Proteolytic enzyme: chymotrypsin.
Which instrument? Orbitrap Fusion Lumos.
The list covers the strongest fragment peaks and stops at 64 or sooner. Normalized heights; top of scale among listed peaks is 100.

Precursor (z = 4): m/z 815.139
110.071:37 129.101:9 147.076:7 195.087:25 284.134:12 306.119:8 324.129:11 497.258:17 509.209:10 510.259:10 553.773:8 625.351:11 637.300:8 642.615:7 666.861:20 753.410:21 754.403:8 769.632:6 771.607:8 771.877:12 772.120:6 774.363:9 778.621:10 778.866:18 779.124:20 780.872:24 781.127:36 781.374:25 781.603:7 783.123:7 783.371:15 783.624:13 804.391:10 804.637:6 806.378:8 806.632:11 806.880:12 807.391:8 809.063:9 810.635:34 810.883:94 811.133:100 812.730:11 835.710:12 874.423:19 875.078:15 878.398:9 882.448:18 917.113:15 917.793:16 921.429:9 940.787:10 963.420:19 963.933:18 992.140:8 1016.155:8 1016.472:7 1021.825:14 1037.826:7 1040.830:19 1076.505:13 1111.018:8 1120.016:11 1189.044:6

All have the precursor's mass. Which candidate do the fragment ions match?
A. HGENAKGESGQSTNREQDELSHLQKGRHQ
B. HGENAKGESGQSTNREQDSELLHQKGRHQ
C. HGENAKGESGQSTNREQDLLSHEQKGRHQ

Option C. In terms of matched b and y ions, the counts are 22 for A, 22 for B and 26 for C.

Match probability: 99%
Fragment annotation: 110.071 = Imm-H, 147.076 = y1, 195.087 = b2, 284.134 = y2, 306.119 = b3-18, 324.129 = b3, 497.258 = y4, 509.209 = b5, 510.259 = y8^2, 553.773 = y9^2, 625.351 = y5, 637.300 = b6, 642.615 = b18^3, 666.861 = y11^2, 753.410 = y6, 780.872 = y28^4, 781.127 = y28^4+i, 781.374 = y28^4+2i, 810.635 = precursor-18^4, 810.883 = precursor-17^4, 811.133 = precursor-17^4+i, 835.710 = b23^3, 874.423 = y23^3, 878.398 = b24^3, 882.448 = y7, 917.113 = y24^3, 940.787 = y25^3, 963.420 = b18^2, 992.140 = b27^3, 1021.825 = y27^3, 1037.826 = b28^3, 1040.830 = y28^3, 1076.505 = b20^2, 1111.018 = b21-18^2, 1120.016 = b21^2